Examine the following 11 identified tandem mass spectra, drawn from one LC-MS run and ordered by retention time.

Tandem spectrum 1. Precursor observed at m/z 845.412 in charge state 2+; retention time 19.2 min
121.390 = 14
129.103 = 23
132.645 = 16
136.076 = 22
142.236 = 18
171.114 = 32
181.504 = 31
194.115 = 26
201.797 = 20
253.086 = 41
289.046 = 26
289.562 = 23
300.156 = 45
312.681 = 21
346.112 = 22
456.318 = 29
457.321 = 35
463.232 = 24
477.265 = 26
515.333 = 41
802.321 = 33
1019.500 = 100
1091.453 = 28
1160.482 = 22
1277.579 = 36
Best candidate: VAEIEEPSTQESDKK 90%
Identified fragments:
ion	m/z
y4	477.265
y9	1019.500
y11 +EE	1277.579
b2 +VA	171.114
b3 +E	300.156
y1-H2O	129.103

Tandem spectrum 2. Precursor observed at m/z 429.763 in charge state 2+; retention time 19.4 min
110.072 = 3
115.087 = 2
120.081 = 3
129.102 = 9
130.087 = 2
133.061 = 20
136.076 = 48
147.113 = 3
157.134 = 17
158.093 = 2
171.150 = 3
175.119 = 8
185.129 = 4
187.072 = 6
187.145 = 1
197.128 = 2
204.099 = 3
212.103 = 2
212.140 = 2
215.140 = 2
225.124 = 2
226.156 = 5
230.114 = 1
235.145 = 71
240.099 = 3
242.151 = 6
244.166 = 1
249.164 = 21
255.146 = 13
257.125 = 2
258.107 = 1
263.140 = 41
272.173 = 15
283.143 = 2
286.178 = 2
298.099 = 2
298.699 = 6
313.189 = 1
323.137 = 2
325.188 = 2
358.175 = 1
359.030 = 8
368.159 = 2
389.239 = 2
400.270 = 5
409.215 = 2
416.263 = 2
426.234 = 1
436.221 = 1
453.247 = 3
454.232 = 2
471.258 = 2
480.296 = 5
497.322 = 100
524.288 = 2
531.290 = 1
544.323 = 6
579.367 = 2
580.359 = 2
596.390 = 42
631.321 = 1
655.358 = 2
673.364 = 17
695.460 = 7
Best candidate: YVVPKPR 99%
Identified fragments:
ion	m/z
y1 +R	175.119
y2 +P	272.173
y3 +K	400.270
y4 +P	497.322
y4^2+	249.164
y5 +V	596.390
y5^2+	298.699
y6 +V	695.460
b2 +YV	263.140
y1-NH3	158.093
y2-NH3	255.146
y4-NH3	480.296
y5-NH3	579.367
a2	235.145
internal-VP	197.128
internal-PK	226.156
Imm-Y	136.076

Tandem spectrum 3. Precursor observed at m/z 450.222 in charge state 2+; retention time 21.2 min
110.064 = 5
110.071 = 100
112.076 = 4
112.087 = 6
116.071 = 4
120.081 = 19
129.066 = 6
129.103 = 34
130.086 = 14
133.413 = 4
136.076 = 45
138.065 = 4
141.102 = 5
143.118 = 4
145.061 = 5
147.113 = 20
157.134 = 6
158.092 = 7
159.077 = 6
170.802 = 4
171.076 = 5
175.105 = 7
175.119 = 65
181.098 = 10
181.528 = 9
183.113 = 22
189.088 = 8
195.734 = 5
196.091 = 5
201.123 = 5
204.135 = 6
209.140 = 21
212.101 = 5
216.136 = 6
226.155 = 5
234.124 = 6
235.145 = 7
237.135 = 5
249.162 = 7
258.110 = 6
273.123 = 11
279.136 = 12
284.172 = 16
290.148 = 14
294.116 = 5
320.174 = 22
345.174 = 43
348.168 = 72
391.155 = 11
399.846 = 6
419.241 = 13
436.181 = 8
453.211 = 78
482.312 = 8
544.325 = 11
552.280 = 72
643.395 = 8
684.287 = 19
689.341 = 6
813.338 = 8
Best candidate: [Gln->pyro-Glu]-QVHVYDR 98%
Identified fragments:
ion	m/z
y1 +R	175.119
y2 +D	290.148
y3 +Y	453.211
y4 +V	552.280
y5 +H	689.341
y5^2+	345.174
b3 +[Gln->pyro-Glu]-QVH	348.168
y1-NH3	158.092
y2-NH3	273.123
y3-NH3	436.181
a2	183.113
a3	320.174
internal-VH-CO	209.140
internal-VH	237.135
Imm-H	110.071
Imm-R-NH3	112.087
Imm-Y	136.076

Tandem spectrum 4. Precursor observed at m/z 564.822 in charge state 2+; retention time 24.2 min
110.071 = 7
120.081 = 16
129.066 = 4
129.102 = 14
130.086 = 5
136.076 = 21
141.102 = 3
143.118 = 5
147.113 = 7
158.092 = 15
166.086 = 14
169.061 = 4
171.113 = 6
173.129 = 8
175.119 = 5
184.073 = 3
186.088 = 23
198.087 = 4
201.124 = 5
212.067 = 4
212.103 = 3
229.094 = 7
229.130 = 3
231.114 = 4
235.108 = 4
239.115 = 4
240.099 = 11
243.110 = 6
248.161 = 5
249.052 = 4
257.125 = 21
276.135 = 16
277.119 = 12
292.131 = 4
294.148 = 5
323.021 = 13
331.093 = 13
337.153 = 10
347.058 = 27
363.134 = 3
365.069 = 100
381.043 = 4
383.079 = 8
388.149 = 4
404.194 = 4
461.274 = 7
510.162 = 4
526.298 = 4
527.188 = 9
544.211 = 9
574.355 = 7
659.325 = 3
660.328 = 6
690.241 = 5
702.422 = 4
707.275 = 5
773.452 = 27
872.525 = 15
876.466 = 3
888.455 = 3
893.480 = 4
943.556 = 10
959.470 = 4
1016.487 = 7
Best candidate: NAAVAQINVTK 99%
Identified fragments:
ion	m/z
y1 +K	147.113
y2 +T	248.161
y4 +NV	461.274
y5 +I	574.355
y6 +Q	702.422
y7 +A	773.452
y8 +V	872.525
y9 +A	943.556
b2 +NA	186.088
b3 +A	257.125
y1-H2O	129.102
y1-NH3	130.086
b2-NH3	169.061
b3-H2O	239.115
b3-NH3	240.099
a2	158.092
a3	229.130

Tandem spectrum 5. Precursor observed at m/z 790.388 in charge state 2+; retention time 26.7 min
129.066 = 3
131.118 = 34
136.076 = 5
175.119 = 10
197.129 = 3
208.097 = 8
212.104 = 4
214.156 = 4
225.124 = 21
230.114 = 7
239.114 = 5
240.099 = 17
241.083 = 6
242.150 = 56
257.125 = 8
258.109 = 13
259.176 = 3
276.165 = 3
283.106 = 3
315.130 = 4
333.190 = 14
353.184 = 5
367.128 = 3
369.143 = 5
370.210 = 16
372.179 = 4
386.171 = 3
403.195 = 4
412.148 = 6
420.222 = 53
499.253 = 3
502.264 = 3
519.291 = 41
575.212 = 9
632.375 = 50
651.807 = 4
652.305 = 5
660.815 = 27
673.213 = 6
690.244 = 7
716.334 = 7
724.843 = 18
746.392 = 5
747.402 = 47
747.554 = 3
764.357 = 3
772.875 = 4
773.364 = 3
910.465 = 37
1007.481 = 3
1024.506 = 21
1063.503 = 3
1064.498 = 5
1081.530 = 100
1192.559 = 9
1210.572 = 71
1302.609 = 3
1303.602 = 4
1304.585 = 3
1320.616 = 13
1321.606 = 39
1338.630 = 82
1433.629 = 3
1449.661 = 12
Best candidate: LQQEGNYDIVSGTR 99%
Identified fragments:
ion	m/z
y1 +R	175.119
y2 +T	276.165
y3 +G	333.190
y4 +S	420.222
y5 +V	519.291
y6 +I	632.375
y7 +D	747.402
y8 +Y	910.465
y9 +N	1024.506
y10 +G	1081.530
y11 +E	1210.572
y12 +Q	1338.630
b2 +LQ	242.150
b3 +Q	370.210
b4 +E	499.253
y4-NH3	403.195
y5-NH3	502.264
y9-NH3	1007.481
y10-NH3	1064.498
y11-H2O	1192.559
y12-H2O	1320.616
y12-NH3	1321.606
y12-H2O^2+	660.815
y13-NH3	1449.661
y13-H2O^2+	724.843
b2-NH3	225.124
b3-NH3	353.184
b6-H2O	652.305
a2	214.156
internal-QE-CO	230.114
internal-QE-H2O	240.099
internal-QQ	257.125
internal-QE	258.109
internal-QEG	315.130
internal-QQE	386.171
Imm-Y	136.076

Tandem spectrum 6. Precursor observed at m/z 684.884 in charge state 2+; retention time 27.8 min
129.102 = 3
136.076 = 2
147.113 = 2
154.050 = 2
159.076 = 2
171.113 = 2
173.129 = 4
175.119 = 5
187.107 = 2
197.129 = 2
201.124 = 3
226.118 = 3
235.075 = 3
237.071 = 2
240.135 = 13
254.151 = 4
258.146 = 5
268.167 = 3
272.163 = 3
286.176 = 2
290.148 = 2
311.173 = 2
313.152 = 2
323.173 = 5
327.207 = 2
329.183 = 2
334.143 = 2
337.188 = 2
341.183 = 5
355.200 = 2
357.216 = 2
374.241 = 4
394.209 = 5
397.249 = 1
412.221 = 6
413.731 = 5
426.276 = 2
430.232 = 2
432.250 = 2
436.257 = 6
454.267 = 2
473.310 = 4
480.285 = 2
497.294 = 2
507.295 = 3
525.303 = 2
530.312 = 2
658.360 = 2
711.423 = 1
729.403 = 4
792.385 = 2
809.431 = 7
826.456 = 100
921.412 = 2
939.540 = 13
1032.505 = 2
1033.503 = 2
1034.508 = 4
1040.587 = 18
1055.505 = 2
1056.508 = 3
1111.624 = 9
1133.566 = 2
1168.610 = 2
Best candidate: ASVATLPAQNQLR 99%
Identified fragments:
ion	m/z
y1 +R	175.119
y4 +NQL	530.312
y5 +Q	658.360
y6 +A	729.403
y7 +P	826.456
y7^2+	413.731
y8 +L	939.540
y9 +T	1040.587
y10 +A	1111.624
b2 +AS	159.076
b3 +V	258.146
b4 +A	329.183
b5 +T	430.232
y7-NH3	809.431
b3-H2O	240.135
b4-H2O	311.173
b5-H2O	412.221
b6-H2O	525.303
internal-VA	171.113
internal-SV	187.107
internal-VAT-H2O	254.151
internal-ATL-H2O	268.167
internal-VAT	272.163
internal-ATL	286.176

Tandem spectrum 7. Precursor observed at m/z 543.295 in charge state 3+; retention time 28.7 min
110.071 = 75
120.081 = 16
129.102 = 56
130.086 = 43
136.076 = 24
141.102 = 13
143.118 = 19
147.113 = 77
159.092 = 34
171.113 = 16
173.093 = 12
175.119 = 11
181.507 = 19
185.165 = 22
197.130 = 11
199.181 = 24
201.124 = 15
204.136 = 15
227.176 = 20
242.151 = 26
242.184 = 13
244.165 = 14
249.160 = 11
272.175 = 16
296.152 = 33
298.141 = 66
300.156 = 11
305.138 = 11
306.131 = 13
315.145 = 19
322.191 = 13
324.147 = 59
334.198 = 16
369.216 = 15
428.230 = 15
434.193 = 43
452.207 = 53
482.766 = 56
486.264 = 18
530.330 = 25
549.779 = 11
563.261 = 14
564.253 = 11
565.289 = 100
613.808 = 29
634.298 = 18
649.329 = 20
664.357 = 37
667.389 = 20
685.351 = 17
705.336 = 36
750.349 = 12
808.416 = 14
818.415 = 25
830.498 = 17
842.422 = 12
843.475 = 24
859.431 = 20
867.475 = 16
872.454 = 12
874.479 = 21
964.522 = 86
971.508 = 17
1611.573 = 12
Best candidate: HWQLVPAEHQAAIK 99%
Identified fragments:
ion	m/z
y1 +K	147.113
y5	530.330
y6 +H	667.389
y6^2+	334.198
y8 +AE	867.475
y9 +P	964.522
y9^2+	482.766
b2 +HW	324.147
b3 +Q	452.207
b4 +L	565.289
b5 +V	664.357
b9^2+	549.779
b10^2+ +Q	613.808
b11^2+ +A	649.329
y1-H2O	129.102
y1-NH3	130.086
b3-H2O	434.193
a2	296.152
internal-VP	197.130
internal-QL	242.151
internal-PAE	298.141
internal-WQ	315.145
internal-WQL	428.230
internal-PAEHQ	563.261
internal-PAEHQA	634.298
Imm-H	110.071
Imm-W	159.092

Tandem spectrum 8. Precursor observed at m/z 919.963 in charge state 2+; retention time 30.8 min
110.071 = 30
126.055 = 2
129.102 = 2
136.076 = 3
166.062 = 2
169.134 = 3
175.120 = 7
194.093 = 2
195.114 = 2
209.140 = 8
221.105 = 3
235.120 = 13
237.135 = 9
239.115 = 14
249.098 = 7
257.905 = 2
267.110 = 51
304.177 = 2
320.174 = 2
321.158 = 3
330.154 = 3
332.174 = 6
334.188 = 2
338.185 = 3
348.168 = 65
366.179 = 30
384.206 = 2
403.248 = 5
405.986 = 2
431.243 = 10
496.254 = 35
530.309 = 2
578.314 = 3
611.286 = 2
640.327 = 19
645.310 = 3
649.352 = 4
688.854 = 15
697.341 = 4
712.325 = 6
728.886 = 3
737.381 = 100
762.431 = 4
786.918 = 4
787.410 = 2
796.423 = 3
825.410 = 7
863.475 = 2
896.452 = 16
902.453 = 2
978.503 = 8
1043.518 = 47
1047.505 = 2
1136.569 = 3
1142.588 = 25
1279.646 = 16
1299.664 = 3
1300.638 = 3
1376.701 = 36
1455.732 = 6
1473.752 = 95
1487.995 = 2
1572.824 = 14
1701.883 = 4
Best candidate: HEVPPHVFAITDSAYR 99%
Identified fragments:
ion	m/z
y1 +R	175.120
y2 +Y	338.185
y4 +SA	496.254
y5 +D	611.286
y6 +T	712.325
y7 +I	825.410
y8 +A	896.452
y9 +F	1043.518
y10 +V	1142.588
y11 +H	1279.646
y11^2+	640.327
y12 +P	1376.701
y12^2+	688.854
y13 +P	1473.752
y13^2+	737.381
y14 +V	1572.824
y14^2+	786.918
y15 +E	1701.883
b2 +HE	267.110
b3 +V	366.179
b6 +PPH	697.341
y2-H2O	320.174
y2-NH3	321.158
y13-H2O	1455.732
b2-H2O	249.098
b3-H2O	348.168
a2	239.115
internal-PP	195.114
internal-HV-CO	209.140
internal-PH	235.120
internal-HV	237.135
internal-PPH	332.174
internal-PHV	334.188
internal-HVF	384.206
internal-VPPH	431.243
internal-PPHVF	578.314
internal-PPHVFA	649.352
Imm-H	110.071
Imm-Y	136.076

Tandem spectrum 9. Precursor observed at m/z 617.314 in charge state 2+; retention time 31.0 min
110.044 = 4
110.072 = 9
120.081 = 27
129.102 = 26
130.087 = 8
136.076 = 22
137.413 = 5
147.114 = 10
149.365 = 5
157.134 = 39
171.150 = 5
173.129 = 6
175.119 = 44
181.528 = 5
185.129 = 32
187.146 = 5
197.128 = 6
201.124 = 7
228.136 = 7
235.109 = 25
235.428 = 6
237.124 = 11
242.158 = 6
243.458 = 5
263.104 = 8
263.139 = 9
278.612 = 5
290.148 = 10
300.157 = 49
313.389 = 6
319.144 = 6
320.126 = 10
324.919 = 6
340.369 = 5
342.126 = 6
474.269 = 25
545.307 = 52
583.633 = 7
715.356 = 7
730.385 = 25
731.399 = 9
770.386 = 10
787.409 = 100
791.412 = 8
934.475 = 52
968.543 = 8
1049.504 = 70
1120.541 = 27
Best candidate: LADFGNAAALDR 99%
Identified fragments:
ion	m/z
y1 +R	175.119
y2 +D	290.148
y4 +AL	474.269
y5 +A	545.307
y7 +NA	730.385
y8 +G	787.409
y9 +F	934.475
y10 +D	1049.504
y11 +A	1120.541
b2 +LA	185.129
b3 +D	300.157
y8-NH3	770.386
a2	157.134
internal-DF-CO	235.109
internal-DF	263.104
internal-FGN	319.144
internal-DFG	320.126
Imm-F	120.081

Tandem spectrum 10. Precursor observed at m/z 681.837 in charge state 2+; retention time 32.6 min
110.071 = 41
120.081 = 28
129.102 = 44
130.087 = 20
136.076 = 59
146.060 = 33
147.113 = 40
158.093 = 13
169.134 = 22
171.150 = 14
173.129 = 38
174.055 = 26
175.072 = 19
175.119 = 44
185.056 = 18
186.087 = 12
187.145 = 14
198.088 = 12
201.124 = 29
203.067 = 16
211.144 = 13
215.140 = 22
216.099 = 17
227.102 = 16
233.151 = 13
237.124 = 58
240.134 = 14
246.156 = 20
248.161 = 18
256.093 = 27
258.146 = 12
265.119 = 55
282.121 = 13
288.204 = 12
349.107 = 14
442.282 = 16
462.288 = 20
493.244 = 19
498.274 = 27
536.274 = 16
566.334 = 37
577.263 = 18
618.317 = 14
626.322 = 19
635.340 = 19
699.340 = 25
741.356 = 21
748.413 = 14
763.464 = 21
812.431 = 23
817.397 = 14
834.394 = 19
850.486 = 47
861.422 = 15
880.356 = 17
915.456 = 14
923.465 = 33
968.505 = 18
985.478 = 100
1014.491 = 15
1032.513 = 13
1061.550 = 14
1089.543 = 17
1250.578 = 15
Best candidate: TYIPFDQPPER 99%
Identified fragments:
ion	m/z
y1 +R	175.119
y4 +PPE	498.274
y5 +Q	626.322
y6 +D	741.356
y8 +PF	985.478
y8^2+	493.244
b2 +TY	265.119
y1-NH3	158.093
a2	237.124
Imm-F	120.081
Imm-Y	136.076

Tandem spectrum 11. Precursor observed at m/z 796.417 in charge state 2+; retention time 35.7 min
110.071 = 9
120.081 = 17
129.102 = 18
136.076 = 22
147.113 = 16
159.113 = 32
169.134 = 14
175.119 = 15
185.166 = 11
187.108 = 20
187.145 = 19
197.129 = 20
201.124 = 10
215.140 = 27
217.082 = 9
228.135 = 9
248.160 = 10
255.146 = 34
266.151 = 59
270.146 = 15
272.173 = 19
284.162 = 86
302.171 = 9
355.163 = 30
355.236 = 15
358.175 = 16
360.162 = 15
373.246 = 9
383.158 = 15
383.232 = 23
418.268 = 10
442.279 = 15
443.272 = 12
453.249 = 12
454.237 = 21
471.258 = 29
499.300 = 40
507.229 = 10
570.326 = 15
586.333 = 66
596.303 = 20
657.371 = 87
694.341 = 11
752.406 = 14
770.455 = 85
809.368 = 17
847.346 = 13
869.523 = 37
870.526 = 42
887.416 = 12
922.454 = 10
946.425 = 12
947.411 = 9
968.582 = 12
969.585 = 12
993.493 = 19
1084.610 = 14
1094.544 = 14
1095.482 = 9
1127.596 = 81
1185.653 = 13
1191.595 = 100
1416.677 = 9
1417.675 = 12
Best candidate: LTSVPTALDM[Oxidation]ELTGK 99%
Identified fragments:
ion	m/z
y1 +K	147.113
y4 +LTG	418.268
y6 +M[Oxidation]E	694.341
y7 +D	809.368
y8 +L	922.454
y9 +A	993.493
y10 +T	1094.544
y11 +P	1191.595
y11^2+	596.303
b2 +LT	215.140
b3 +S	302.171
y1-H2O	129.102
y2-NH3	187.108
y11-CH4SO	1127.596
b2-H2O	197.129
b3-H2O	284.162
b4-H2O	383.232
a2	187.145
internal-PTA	270.146

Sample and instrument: The sample analysed here came from Drosophila melanogaster. S2 cells transfected with HA- or Flag-tagged Gox; RIPA lysis; immunoprecipitation with antibody magnetic beads; digestion; nanoLC C18 with LTQ-Orbitrap Velos Pro (CID, experiment 1) or Orbitrap Eclipse with Aurora column (HCD, experiments 2-3), data-dependent. Sample conditions: strain: Schneider 2 (S2) cells; material: cultured cells; medium: Sf-900II serum-free medium. The peptides come from proteins digested with trypsin.